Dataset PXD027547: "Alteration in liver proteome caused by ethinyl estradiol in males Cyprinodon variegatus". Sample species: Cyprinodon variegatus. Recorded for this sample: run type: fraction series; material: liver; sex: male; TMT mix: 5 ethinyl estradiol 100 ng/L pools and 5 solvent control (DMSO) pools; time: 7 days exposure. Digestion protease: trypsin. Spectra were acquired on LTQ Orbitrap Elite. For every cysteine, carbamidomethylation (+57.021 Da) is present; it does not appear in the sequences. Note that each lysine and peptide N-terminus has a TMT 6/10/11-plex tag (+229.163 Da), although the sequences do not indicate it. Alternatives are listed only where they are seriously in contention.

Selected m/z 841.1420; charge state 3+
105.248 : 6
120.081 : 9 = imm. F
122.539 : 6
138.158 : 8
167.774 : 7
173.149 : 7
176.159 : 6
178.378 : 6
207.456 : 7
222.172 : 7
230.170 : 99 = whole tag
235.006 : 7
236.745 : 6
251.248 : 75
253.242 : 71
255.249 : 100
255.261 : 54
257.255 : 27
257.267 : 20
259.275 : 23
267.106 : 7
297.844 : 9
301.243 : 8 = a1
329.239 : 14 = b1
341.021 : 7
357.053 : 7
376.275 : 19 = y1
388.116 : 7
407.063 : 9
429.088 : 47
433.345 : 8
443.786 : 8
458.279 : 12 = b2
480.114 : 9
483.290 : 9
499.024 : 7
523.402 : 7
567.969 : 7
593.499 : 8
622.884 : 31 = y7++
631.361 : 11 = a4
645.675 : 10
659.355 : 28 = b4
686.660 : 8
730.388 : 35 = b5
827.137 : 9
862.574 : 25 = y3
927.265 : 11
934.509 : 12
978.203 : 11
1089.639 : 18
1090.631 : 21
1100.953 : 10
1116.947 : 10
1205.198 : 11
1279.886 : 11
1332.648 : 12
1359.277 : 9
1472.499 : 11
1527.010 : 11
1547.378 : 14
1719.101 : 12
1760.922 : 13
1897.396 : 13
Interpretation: VENSAFTALDPLGDKEK - 90%
PTMs: only the fixed ones | Formula: C104[13C]12H188N23[15N]3O35 | Mass error: -0.1 ppm | Matched intensity: 26% | Bond coverage: 7 of 16